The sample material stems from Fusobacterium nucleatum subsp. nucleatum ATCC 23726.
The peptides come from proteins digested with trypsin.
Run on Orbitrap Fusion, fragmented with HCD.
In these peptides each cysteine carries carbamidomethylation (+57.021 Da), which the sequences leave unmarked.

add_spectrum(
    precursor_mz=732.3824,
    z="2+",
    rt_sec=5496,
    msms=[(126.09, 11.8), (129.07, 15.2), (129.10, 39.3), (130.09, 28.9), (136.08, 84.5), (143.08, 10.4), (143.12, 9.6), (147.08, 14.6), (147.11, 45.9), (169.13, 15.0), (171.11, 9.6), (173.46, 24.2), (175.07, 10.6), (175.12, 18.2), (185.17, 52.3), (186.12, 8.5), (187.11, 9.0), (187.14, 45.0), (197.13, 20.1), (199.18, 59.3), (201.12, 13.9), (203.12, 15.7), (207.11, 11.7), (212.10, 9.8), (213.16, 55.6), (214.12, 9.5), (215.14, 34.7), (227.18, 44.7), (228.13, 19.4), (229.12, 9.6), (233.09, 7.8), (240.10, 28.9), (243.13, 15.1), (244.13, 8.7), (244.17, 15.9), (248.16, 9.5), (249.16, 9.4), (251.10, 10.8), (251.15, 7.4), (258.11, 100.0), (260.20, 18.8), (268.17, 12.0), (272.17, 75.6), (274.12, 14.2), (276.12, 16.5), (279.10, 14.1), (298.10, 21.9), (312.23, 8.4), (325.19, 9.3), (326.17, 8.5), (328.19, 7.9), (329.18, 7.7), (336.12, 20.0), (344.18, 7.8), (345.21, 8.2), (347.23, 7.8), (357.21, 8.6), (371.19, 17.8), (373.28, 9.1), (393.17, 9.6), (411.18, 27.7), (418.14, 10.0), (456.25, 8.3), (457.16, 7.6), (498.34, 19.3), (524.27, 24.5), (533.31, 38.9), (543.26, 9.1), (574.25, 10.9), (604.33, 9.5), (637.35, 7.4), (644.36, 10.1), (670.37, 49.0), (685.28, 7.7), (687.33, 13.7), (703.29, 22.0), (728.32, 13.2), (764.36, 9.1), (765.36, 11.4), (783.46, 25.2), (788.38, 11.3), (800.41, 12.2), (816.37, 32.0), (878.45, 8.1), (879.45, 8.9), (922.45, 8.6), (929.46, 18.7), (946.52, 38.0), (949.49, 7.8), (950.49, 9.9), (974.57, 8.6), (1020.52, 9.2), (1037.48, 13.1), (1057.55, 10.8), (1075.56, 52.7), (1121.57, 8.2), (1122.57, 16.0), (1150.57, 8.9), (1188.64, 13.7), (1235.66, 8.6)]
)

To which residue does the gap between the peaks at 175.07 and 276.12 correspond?
The step is 101.05; threonine (T) has residue mass 101.05 and matches it.

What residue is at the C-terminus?
Residue: lysine (K).

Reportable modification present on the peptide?
None.

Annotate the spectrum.
147.11 is y1, 260.20 is y2, 373.28 is y3, 533.31 is y4, 670.37 is y5, 783.46 is y6, 946.52 is y7, 1075.56 is y8, 1188.64 is y9, 175.07 is b2, 276.12 is b3, 129.10 is y1-H2O, 130.09 is y1-NH3, 1057.55 is y8-H2O, 258.11 is b3-H2O, 371.19 is b4-H2O, 147.08 is a2, 326.17 is int(TIE-H2O), 344.18 is int(TIE), 411.18 is int(LHC), 524.27 is int(LHCL), 543.26 is int(EYLH), 574.25 is int(YLHC), 136.08 is Imm-Y

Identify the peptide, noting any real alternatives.
1. SSTIEYLHCLIK | 99%